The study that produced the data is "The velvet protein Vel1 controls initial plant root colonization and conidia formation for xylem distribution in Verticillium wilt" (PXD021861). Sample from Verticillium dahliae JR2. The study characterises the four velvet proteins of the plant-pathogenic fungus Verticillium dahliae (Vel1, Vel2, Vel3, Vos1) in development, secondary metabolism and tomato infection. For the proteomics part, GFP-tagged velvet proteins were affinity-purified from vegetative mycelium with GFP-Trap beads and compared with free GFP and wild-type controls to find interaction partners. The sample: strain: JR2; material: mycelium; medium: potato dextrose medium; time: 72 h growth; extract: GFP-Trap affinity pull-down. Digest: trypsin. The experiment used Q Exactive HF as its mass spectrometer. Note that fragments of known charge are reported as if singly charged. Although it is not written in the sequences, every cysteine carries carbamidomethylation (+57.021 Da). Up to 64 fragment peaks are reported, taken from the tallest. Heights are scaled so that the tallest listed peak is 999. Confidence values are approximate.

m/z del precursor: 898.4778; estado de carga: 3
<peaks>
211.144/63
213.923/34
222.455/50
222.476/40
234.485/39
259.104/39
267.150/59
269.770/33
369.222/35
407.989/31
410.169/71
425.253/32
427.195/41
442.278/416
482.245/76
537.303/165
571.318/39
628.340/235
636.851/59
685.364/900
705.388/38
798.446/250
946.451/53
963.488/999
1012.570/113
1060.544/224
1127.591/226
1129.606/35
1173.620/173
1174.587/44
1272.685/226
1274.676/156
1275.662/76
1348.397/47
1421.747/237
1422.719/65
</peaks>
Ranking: {"PPTQLPASGNPLVFFDITLGGEPLGR": "confident, 99%"}
Calculated monoisotopic mass: 2692.4225 Da; Backbone bonds with an ion: 14 of 25; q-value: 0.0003; Neutral mass: 2692.412 Da
What each peak is: internal-LP at 211.144, internal-SGN at 259.104, internal-FFD at 410.169, y4-17 at 425.253, internal-PASGN at 427.195, y4 at 442.278, b5 at 537.303, y5 at 571.318, y6 at 628.340, y7 at 685.364, b7 at 705.388, y8 at 798.446, b10-17 at 946.451, b10 at 963.488, y10 at 1012.570, b11 at 1060.544, y11 at 1127.591, b12 at 1173.620, b13 at 1272.685, y12 at 1274.676, y13 at 1421.747